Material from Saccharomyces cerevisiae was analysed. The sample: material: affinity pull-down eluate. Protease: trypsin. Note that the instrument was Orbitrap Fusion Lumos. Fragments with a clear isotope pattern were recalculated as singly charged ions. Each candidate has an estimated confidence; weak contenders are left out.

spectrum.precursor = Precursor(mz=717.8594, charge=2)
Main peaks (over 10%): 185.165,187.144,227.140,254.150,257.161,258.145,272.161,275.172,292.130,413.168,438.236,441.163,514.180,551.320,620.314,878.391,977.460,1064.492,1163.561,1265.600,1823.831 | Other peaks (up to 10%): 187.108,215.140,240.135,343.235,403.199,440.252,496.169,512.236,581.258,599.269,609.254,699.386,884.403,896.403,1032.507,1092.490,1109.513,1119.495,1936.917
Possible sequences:
1. TGLVSVDD[-18.0106]DIYQK | 30%
2. TGLVSVDDD[-18.0106]IYQK | 30%
3. TGLVSVD[-18.0106]DDIYQK | 30%
Positional isomers that this scan does not fully resolve.
Observed mass: 1433.704 Da
What each peak is (first sequence): 275.172 (y2) | 438.236 (y3) | 551.320 (y4) | 878.391 (y7) | 977.460 (y8) | 1064.492 (y9) | 1163.561 (y10) | 272.161 (b3) | 884.403 (b9) | 257.161 (y2-H2O) | 258.145 (y2-NH3) | 254.150 (b3-H2O) | 440.252 (b5-H2O) | 187.108 (internal VS) | 292.130 (internal YQ) | 441.163 (internal DD[-18.0106]DI)